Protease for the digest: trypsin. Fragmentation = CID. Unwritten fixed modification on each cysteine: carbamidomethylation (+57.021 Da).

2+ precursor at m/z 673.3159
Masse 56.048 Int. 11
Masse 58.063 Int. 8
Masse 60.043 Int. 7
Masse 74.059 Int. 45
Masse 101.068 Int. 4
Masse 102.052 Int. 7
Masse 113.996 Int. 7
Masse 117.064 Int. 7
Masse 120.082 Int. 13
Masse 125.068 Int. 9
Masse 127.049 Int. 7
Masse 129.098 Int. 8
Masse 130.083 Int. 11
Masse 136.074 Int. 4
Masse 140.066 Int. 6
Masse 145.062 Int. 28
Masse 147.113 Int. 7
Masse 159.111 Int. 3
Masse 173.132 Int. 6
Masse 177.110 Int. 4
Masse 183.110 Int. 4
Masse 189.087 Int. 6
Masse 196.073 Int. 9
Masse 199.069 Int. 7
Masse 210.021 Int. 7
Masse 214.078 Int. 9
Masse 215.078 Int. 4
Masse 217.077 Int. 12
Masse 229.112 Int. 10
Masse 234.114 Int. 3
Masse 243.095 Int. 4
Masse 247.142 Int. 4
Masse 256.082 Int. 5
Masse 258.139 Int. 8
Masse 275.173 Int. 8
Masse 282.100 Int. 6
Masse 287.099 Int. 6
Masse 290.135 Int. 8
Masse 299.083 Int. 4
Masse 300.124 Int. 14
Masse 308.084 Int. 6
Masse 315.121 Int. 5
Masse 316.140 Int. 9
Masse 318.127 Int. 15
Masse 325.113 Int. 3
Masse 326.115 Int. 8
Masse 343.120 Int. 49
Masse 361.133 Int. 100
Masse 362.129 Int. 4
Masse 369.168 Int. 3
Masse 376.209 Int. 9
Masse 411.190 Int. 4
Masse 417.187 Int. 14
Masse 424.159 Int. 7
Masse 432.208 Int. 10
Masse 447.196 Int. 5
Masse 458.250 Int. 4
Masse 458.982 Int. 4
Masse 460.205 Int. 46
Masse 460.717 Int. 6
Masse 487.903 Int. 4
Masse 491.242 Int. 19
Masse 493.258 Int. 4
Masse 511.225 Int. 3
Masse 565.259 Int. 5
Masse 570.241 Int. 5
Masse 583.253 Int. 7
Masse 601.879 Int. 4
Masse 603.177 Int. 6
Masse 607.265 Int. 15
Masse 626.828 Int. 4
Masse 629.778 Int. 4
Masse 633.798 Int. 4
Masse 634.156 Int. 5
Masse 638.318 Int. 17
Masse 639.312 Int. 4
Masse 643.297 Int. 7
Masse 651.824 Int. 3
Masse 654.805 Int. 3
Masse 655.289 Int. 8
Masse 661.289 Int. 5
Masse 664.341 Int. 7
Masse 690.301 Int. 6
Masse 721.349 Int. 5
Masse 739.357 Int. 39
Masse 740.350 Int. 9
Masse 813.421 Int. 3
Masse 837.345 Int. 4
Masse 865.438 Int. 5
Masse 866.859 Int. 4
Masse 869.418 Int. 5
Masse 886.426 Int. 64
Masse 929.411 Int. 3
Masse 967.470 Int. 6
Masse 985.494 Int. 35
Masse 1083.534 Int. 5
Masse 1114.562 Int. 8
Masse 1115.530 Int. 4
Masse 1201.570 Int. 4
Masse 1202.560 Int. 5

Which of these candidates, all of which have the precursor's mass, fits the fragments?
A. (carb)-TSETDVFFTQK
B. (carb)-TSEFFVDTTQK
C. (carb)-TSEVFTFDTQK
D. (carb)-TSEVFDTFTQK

(carb)-TSEVFTFDTQK, listed as C. The number of matched b and y ions is 8 for A, 8 for B, 14 for C and 12 for D.

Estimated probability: 90%
Peak identities: immonium T (74.06), a1 (117.06), immonium F (120.08), b1 (145.06), y1 (147.11), b2-H2O (214.08), y2 (275.17), b3-H2O (343.12), b3 (361.13), a4 (432.21), b4 (460.21), y4 (491.24), y8^2 (493.26), b5 (607.27), y5 (638.32), b6-H2O (690.30), y6-H2O (721.35), y6 (739.36), y7-NH3 (869.42), y7 (886.43), y8-H2O (967.47), y8 (985.49), y9 (1114.56), y10 (1201.57)